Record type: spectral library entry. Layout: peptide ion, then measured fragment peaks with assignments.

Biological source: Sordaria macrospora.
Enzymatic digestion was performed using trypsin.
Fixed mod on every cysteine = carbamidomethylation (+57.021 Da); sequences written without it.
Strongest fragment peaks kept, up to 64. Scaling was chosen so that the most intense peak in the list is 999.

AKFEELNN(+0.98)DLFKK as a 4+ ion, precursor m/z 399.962
627.380;999
129.102;659 = y1-H2O
755.477;407
120.081;156 = imm(F)
765.414;142 = y6
650.388;135 = y5
201.123;129
879.452;124 = y7
868.558;104
140.071;91
185.092;86
535.359;82 = y4
571.288;82
422.275;79 = y3
967.629;77
605.293;74 = b5
185.165;65
242.186;62
276.171;60
275.208;60 = y2
369.729;59
147.113;53 = y1
277.118;52
530.329;50
383.210;48 = y6++
185.056;46
288.203;46
200.139;44 = b2
476.250;43 = b4
213.087;41
173.128;41
587.280;41 = b5-H2O
175.119;40
249.123;39
130.086;39 = y1-NH3
406.160;38 = int. FEE
294.145;33 = b5-H2O++
183.113;33 = b2-NH3
266.150;32
534.256;32 = int. KFEE
431.718;32 = y7-NH3++
197.129;31
562.250;31
557.379;30
433.209;30
458.242;28 = b4-H2O
573.204;28
203.102;27
229.117;26
333.154;25
325.696;23 = y5++
423.205;23
783.388;22
543.366;22
535.273;22
862.442;21
347.208;21 = b3
516.246;21
231.061;21
228.134;20
747.403;20 = y6-H2O
311.172;19
699.457;19
702.382;19
ID confidence: 99%

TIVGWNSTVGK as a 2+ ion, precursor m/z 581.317
187.144;999 = a2
947.492;390 = y9
215.139;384 = b2
848.424;280 = y8
86.097;125 = imm(L/I)
605.326;119 = y6
791.406;80 = y7
204.134;69 = y2
491.284;58 = y5
129.102;54 = y1-H2O
101.071;51
159.091;47 = imm(W)
934.490;44
303.202;43 = y3
627.282;43
84.081;40 = imm(K-NH3)
860.399;37
572.308;35 = precursor-H2O++
200.139;32
404.248;30 = y4
183.112;27
849.416;25
147.112;24 = y1
285.228;24
609.274;22
182.129;22
142.123;21
120.081;20
130.086;19 = y1-NH3
136.076;16
726.357;13
314.208;12 = b3
228.135;12
588.295;12 = y6-NH3
185.166;12
645.295;12
457.218;12 = int. VGWN
301.129;11 = int. WN
202.083;11 = int. NS
248.161;11
157.097;10 = int. VG
717.412;10
ID confidence: 99%